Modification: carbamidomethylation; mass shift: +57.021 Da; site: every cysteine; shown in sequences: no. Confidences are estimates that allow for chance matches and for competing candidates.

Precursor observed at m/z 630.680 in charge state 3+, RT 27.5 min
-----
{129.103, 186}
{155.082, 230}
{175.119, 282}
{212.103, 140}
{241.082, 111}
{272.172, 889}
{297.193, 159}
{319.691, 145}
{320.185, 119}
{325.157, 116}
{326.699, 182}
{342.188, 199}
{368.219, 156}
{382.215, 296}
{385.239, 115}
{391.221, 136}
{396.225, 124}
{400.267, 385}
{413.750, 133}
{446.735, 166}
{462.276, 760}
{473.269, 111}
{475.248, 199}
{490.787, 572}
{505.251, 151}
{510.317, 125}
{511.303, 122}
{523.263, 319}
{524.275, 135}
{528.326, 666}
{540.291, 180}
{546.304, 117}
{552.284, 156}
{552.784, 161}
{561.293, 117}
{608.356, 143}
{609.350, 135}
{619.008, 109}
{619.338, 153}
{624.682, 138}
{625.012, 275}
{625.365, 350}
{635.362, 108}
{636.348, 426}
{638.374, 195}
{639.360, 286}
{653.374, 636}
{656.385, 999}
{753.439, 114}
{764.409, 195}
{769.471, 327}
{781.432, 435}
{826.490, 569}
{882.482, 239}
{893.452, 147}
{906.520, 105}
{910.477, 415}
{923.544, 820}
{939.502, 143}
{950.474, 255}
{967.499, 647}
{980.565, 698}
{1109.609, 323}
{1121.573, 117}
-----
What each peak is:
175.119 y1 +R
272.172 y2 +P
400.267 y3 +K
528.326 y4 +Q
656.385 y5 +Q
769.471 y6 +L
385.239 y6(2+)
826.490 y7 +G
413.750 y7(2+)
923.544 y8 +P
462.276 y8(2+)
980.565 y9 +G
490.787 y9(2+)
1109.609 y10 +E
619.338 y11(2+) +Q
342.188 b3 +QGR
540.291 b5 +PT
653.374 b6 +L
781.432 b7 +Q
391.221 b7(2+)
910.477 b8 +E
967.499 b9 +G
1121.573 b11 +PG
561.293 b11(2+)
510.317 y4-H2O
511.303 y4-NH3
639.360 y5-NH3
320.185 y5-NH3(2+)
906.520 y8-NH3
546.304 y10-H2O(2+)
523.263 b5-NH3
635.362 b6-H2O
636.348 b6-NH3
764.409 b7-NH3
382.215 b7-H2O(2+)
893.452 b8-NH3
446.735 b8-H2O(2+)
950.474 b9-NH3
475.248 b9-H2O(2+)
552.284 b11-H2O(2+)
753.439 a7
882.482 a8
939.502 a9
624.682 precursor-H2O(3+)
625.012 precursor-NH3(3+)
155.082 internal GP
212.103 internal GPG
396.225 internal PGLQ
552.784 b11-H2O(2+)+i
Peptide matches:
- QGRPTLQEGPGLQQKPR (confidence 99%)
Mods: none
Formula: C80H136N28O25
Explained intensity: 87%
Source protein: TBC1 domain family member 22A (TBC1D22A, Q8WUA7)
Position in protein: 109-125
Protein's organism: Homo sapiens
Order taken from the database: Q1-R3, P4-T5

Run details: Sampled organism(s): Homo sapiens. For digestion, trypsin was used. Fragment ions were generated by HCD.